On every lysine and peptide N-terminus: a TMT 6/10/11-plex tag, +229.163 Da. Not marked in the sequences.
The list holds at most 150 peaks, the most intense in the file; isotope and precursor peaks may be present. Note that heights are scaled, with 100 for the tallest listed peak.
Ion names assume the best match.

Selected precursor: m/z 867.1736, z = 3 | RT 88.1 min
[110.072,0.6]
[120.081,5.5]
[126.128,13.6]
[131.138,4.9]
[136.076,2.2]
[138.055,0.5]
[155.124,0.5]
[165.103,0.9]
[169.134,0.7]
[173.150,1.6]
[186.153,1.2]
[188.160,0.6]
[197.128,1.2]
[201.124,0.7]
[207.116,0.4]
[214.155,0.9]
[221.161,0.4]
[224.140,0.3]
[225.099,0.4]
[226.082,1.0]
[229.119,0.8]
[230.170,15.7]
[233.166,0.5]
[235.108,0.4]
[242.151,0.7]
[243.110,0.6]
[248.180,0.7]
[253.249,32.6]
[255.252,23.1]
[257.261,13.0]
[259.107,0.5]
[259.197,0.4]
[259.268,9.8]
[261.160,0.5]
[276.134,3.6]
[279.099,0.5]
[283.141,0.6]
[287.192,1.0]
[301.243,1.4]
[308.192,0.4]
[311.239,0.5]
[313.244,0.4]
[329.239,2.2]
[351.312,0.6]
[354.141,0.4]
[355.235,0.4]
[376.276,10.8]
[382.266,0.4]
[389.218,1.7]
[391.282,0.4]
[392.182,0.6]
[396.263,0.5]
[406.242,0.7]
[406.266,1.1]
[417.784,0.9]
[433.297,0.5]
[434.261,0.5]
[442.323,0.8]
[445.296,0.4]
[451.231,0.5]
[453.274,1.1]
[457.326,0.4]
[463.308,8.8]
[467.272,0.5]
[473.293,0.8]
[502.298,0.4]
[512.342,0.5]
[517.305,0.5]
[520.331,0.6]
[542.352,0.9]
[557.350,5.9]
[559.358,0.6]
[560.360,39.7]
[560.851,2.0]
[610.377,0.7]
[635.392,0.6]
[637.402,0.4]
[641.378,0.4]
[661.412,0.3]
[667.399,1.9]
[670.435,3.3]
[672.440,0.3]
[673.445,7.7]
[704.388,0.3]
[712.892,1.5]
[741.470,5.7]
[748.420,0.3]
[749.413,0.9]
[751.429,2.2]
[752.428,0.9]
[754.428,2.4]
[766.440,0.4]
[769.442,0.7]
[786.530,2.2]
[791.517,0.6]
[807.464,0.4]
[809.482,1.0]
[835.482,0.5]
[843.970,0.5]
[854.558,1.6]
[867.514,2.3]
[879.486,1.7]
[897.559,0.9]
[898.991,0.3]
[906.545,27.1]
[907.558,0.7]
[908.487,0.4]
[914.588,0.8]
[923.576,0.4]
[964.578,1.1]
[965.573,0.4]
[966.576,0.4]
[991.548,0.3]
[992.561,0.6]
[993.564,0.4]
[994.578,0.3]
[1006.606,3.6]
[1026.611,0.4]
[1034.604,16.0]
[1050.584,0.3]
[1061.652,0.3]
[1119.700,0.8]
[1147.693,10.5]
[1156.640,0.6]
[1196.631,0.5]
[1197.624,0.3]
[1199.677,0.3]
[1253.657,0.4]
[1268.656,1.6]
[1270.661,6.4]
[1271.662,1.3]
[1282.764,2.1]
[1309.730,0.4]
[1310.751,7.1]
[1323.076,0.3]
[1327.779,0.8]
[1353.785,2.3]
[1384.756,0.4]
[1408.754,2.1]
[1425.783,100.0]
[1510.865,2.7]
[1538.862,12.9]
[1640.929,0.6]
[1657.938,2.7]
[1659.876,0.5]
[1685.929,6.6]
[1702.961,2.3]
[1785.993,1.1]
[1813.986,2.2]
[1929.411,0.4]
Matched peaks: immonium F at 120.08; reporter at 126.13; reporter at 131.14; immonium Y at 136.08; int(DI-CO) at 201.12; int(QI-CO) at 214.16; int(DI) at 229.12; whole tag at 230.17; int(IF-CO) at 233.17; int(QI) at 242.15; a1 at 259.20; int(IF) at 261.16; int(FQ) at 276.13; int(YD) at 279.10; b1 at 287.19; int(QLL) at 355.24; y1 at 376.28; int(IFQ) at 389.22; int(IYD) at 392.18; b3²⁺ at 396.26; a2 at 406.27; b2 at 434.26; y2-H2O at 445.30; y2 at 463.31; int(KD) at 473.29; y3-H2O at 542.35; y3 at 560.36; y4 at 673.45; b8-H2O²⁺ at 704.39; int(FKDQ) at 748.42; y5 at 786.53; b3 at 791.52; y6-NH3 at 897.56; b11-NH3²⁺ at 898.99; b4 at 906.55; y6 at 914.59; a5 at 1006.61; b5 at 1034.60; y7 at 1061.65; a6 at 1119.70; b6 at 1147.69; a7 at 1282.76; b7 at 1310.75; b8-NH3 at 1408.75; b8 at 1425.78; a9 at 1510.87; b9 at 1538.86; a10 at 1657.94; b10 at 1685.93; a11 at 1785.99; b11 at 1813.99
Putative peptide: GFKDQIYDIFQLLPSK
Posterior probability: 0.99
Other possibilities: none close
Modifications: only the fixed ones; Intensity explained: 66%; Bond coverage: 15 of 15; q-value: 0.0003; Neutral mass: 2598.499 Da; Stretches of unproven order: none

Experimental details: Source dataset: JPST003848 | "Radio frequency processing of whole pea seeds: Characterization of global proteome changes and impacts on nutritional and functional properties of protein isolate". Taxon: Lathyrus oleraceus subsp. oleraceus. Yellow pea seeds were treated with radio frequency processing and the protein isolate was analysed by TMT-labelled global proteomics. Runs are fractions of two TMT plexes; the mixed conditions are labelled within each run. Conditions of this sample: material: seed protein isolate. The proteins had been digested by trypsin. Mass spectrometer: Q Exactive.